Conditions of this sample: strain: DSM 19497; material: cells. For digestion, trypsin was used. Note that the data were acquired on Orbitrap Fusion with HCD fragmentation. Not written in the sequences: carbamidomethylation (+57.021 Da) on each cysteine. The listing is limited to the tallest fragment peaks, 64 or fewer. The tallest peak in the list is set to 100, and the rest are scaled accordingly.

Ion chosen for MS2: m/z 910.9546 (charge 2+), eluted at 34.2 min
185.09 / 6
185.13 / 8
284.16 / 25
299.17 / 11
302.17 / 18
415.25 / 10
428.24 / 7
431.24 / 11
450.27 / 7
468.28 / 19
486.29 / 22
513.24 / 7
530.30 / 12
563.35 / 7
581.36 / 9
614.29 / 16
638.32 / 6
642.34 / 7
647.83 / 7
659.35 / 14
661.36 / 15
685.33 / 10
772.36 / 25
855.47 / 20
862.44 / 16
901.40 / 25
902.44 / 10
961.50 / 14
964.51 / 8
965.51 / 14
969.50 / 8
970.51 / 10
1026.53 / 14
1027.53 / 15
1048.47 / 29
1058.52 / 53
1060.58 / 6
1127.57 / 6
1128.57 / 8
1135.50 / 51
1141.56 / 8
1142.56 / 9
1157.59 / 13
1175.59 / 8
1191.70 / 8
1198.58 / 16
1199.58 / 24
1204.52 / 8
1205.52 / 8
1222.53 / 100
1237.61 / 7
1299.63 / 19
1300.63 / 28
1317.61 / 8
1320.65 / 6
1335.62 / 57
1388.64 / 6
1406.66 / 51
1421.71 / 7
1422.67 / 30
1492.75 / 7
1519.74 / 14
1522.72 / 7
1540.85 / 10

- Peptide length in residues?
  The peptide is 18 residues long.

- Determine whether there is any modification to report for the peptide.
  No modifications to list.

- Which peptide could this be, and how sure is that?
  TTVIALSSFESATTNHAA (confidence 0.99)

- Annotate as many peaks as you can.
  * 1222.53 = y12
* 1335.62 = y13
* 1135.50 = y11
* 1406.66 = y14
* 1048.47 = y10
* 284.16 = b3-H2O
* 772.36 = y8
* 901.40 = y9
* 486.29 = b5
* 468.28 = b5-H2O
* 302.17 = b3
* 614.29 = y6
* 1519.74 = y15
* 415.25 = b4
* 902.44 = prec-NH3^2+
* 685.33 = y7
* 581.36 = b6-H2O
* 1317.61 = y13-H2O
* 185.13 = int(IA)
* 1205.52 = y12-H2O isotope
* 1204.52 = y12-H2O
* 513.24 = y5
* 185.09 = b2-H2O
* 1388.64 = y14-H2O

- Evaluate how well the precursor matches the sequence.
  The deviation from the calculated m/z of 910.9549 is -0.3 ppm.